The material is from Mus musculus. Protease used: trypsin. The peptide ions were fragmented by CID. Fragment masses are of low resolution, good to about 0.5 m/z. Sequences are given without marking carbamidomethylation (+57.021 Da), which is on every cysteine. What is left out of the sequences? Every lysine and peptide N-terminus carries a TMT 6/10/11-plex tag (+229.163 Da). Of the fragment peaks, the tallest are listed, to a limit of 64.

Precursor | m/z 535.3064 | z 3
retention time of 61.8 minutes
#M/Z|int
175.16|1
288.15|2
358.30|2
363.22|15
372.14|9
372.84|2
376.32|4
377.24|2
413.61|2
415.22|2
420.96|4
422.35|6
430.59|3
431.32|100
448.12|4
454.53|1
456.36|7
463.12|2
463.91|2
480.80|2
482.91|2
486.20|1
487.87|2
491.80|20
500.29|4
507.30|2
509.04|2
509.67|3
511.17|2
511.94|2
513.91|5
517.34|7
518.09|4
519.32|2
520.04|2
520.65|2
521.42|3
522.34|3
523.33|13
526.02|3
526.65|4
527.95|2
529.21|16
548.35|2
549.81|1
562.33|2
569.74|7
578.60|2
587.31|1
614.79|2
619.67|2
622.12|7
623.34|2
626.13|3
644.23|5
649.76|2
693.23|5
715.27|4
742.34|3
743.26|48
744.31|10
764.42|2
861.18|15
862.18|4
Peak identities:
- b(5) 2+, 372.14
- y(8) 2+, 431.32
- y(3), 448.12
- b(8) 2+, 491.80
- parent-H2O 3+, 529.21
- y(5), 622.12
- b(4), 644.23
- y(6), 693.23
- b(5), 743.26
- b(5) iso1, 744.31
- y(8), 861.18
- y(8) iso1, 862.18
Peptide: LLSTVPAASSCLR
Estimated probability: 0.99
Modifications: only the fixed ones; Precursor mass error: +0.5 ppm; Matched intensity: 59%; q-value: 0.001; Protein match: HECT domain E3 ubiquitin protein ligase 4 (Hectd4, E9Q2E4)